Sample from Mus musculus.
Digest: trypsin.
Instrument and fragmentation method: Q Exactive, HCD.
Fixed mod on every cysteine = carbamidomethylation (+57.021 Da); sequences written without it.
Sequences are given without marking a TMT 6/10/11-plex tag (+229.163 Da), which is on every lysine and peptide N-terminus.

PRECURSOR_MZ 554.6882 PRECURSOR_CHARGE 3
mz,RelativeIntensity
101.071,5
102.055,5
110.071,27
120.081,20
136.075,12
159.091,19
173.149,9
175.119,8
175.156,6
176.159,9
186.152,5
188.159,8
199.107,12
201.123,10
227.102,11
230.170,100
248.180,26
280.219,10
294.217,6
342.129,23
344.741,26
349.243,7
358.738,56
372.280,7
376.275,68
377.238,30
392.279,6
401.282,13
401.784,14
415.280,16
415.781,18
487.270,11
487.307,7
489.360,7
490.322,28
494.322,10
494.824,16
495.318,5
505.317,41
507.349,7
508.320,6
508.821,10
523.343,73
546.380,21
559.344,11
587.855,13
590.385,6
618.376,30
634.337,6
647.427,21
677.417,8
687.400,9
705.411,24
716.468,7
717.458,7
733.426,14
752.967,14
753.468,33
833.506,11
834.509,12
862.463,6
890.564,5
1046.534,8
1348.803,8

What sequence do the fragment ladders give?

Given a precursor m/z of 554.6882 and a charge of 3+, the neutral mass equals 1661.043 Da.

y-ion ladder, read starting at the C-terminus, from H2O plus a proton (19.018):
y1 376.275: +357.257 = K(+229.16)
y2 489.360: +113.085 = L/I
y3 546.380: +57.020 = G
y4 647.427: +101.047 = T
y5 833.506: +186.079 = W
From the last y ion up to MH+: 828.54 = residues not identified by this step

That gives [828.54 Da]WTGLK; these steps do not settle the rest. L = Leu or Ile.

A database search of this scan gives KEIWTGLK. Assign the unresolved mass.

828.54 Da is [TMT6plex]-K[TMT6plex]EI, whose residues add up to 828.547.
The whole peptide comes to 1661.048 Da, against 1661.043 measured.

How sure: 0.99
Identified fragments:
- 102.055: immonium E
- 159.091: immonium W
- 230.170: intact tag
- 294.217: b1++
- 358.738: b2++
- 376.275: y1
- 415.280: b3++
- 489.360: y2
- 508.320: b4++
- 546.380: y3
- 647.427: y4
- 716.468: b2
- 833.506: y5
- 834.509: y5 isotope